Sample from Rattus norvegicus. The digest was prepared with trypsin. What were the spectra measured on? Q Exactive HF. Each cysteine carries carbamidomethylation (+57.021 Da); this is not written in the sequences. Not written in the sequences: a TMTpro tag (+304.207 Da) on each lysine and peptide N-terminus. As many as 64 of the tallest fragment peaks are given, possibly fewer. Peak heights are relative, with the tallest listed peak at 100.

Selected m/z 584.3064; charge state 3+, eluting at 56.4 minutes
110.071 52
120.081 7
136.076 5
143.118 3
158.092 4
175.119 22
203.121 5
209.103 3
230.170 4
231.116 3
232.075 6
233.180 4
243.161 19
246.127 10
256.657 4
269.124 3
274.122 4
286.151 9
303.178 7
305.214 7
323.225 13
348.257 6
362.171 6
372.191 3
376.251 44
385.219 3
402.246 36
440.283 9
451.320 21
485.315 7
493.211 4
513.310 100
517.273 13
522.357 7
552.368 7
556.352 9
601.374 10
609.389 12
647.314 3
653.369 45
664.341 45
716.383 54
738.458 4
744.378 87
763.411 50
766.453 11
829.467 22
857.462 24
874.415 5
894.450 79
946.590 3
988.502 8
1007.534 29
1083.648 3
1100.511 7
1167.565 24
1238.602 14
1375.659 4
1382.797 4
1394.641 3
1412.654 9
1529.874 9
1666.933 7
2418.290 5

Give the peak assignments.
y1 +R 175.119 | y2 +Q 303.178 | y3 +V 402.246 | y4 +D 517.273 | y5 +F 664.341 | y6 +V 763.411 | y7 +M 894.450 | y8 +I 1007.534 | y9 +C 1167.565 | y10 +A 1238.602 | y11 +H 1375.659 | b1 +A 376.251 | b2 +H 513.310 | b4 +AC 744.378 | b5 +I 857.462 | b6 +M 988.502 | y1-17 158.092 | y2-17 286.151 | y3-17 385.219 | y5-17 647.314 | a1 348.257 | a2 485.315 | a3 556.352 | a4 716.383 | a5 829.467 | int(MV-28) 203.121 | int(HA) 209.103 | int(MV) 231.116 | int(AC) 232.075 | int(CI-28) 246.127 | int(CI) 274.122 | int(VFD) 362.171 | int(MVFD) 493.211 | immonium H 110.071 | immonium F 120.081 | intact tag 305.214

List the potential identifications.
1) AHACIMVFDVQR [0.99]

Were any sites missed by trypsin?
Missed sites: 0.